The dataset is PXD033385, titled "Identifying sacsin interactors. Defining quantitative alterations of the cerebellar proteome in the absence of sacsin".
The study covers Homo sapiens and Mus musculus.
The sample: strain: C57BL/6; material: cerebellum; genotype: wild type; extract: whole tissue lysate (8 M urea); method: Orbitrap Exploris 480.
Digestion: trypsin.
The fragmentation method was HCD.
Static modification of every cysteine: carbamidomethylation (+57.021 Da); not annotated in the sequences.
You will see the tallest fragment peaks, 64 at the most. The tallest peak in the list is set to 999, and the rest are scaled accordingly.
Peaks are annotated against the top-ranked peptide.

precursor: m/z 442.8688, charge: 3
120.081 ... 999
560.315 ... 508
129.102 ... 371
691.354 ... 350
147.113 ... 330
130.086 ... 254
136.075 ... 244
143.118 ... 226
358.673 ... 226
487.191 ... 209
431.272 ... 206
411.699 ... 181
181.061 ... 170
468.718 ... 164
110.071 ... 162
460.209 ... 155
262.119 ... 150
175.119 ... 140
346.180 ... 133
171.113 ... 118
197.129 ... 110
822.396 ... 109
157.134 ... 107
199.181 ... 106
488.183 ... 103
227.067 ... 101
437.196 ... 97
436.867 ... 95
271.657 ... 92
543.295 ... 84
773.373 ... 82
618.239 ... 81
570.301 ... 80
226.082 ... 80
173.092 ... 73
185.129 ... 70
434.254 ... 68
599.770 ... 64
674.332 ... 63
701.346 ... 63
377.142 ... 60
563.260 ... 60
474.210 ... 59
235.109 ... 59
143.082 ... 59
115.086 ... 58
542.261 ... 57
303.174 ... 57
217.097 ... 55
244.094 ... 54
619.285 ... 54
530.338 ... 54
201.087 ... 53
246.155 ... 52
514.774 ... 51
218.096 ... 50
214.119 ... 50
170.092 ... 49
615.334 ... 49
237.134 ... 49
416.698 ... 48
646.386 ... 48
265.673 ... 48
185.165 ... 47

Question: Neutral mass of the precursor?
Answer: The expression (m/z − 1.00728) × 3 evaluates to 1325.585 Da.

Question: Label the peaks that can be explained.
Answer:
* 120.081 = imm. F
* 560.315 = y4
* 129.102 = y1-H2O
* 691.354 = y5
* 147.113 = y1
* 130.086 = y1-NH3
* 487.191 = b4-H2O
* 431.272 = y3
* 411.699 = y6++
* 468.718 = y7++
* 460.209 = y7-NH3++
* 262.119 = int. FN
* 346.180 = y5++
* 822.396 = y6
* 227.067 = b2-NH3
* 437.196 = precursor-NH3+++
* 436.867 = precursor-H2O+++
* 271.657 = y4-H2O++
* 618.239 = b5-H2O
* 226.082 = b2-H2O
* 599.770 = y9++
* 674.332 = y5-NH3
* 377.142 = int. DFN
* 542.261 = y8++
* 244.094 = b2

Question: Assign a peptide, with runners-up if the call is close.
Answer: QDFNMMEQRK, probability 99%

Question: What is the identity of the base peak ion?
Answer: m/z 120.081 is due to imm. F, that is, the immonium ion of phenylalanine.

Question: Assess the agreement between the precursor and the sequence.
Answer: m/z (calc) = 442.8692; error = -0.8 ppm.

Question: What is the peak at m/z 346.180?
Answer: The signal at m/z 346.180 corresponds to y5++, namely the last 5 residues (MEQRK), charge 2+.